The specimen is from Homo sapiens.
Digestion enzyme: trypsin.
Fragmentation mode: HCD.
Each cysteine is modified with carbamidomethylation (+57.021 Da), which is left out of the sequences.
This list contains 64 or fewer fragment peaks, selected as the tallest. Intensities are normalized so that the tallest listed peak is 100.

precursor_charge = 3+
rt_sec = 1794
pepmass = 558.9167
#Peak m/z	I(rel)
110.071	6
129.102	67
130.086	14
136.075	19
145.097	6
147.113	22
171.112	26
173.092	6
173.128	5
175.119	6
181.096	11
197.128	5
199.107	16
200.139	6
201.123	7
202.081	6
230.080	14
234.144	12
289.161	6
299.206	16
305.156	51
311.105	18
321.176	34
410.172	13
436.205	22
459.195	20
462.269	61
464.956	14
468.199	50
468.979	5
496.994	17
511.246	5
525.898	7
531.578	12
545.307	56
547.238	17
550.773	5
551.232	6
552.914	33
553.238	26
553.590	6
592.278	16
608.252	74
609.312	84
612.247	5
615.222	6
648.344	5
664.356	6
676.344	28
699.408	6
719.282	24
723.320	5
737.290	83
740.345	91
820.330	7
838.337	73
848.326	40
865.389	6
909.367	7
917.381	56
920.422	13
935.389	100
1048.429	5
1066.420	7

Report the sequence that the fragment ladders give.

In neutral form, the 3+ precursor at m/z 558.9167 has a mass of 1673.728 Da.

In the y series, reading runs from the C-terminus and begins at water plus a proton (19.018):
y1 147.113: +128.095 = K
y2 234.144: +87.031 = S
y3 321.176: +87.032 = S
y4 436.205: +115.029 = D
y5 551.232: +115.027 = D
y6 608.252: +57.020 = G
y7 737.290: +129.038 = E
y8 838.337: +101.047 = T
y9 935.389: +97.052 = P
y10 1066.420: +131.031 = M
Final y -> MH+: 608.32 = a gap, left open

From a start of one proton (1.007), the b ions read from the N-terminal end:
b2 200.139: +199.132 = tentatively A + K, order unknown
b3 299.206: +99.067 = V
b4 462.269: +163.063 = Y
b5 609.312: +147.043 = M(+15.99)
b6 740.345: +131.033 = M

Reading, N- to C-terminus: [199.132]VYM[Oxidation]MPTEGDDSSK (unresolved stretches are given as masses).

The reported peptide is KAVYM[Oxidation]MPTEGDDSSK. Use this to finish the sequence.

Gap 199.132 -> KA (199.132)
Calculated mass 1673.728 Da; observed 1673.728 Da.

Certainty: 0.99
Annotation: 129.102 -> y(1)-H2O, 130.086 -> y(1)-NH3, 136.075 -> Y immonium, 147.113 -> y(1), 171.112 -> int AV, 181.096 -> int PT-H2O, 199.107 -> int PT, 200.139 -> b(2), 234.144 -> y(2), 299.206 -> b(3), 305.156 -> b(5)²⁺, 311.105 -> int YM[Oxidation], 321.176 -> y(3), 410.172 -> int VYM[Oxidation], 436.205 -> y(4), 459.195 -> y(9)-H2O²⁺, 462.269 -> b(4), 468.199 -> y(9)²⁺, 545.307 -> b(5)-CH4SO, 551.232 -> y(5), 552.914 -> prec-H2O³⁺, 553.238 -> prec-NH3³⁺, 592.278 -> b(5)-NH3, 608.252 -> y(6), 609.312 -> b(5), 615.222 -> int PTEGDD, 676.344 -> b(6)-CH4SO, 719.282 -> y(7)-H2O, 723.320 -> b(6)-NH3, 737.290 -> y(7), 740.345 -> b(6), 820.330 -> y(8)-H2O, 838.337 -> y(8), 917.381 -> y(9)-H2O, 920.422 -> b(8)-H2O, 935.389 -> y(9), 1048.429 -> y(10)-H2O, 1066.420 -> y(10)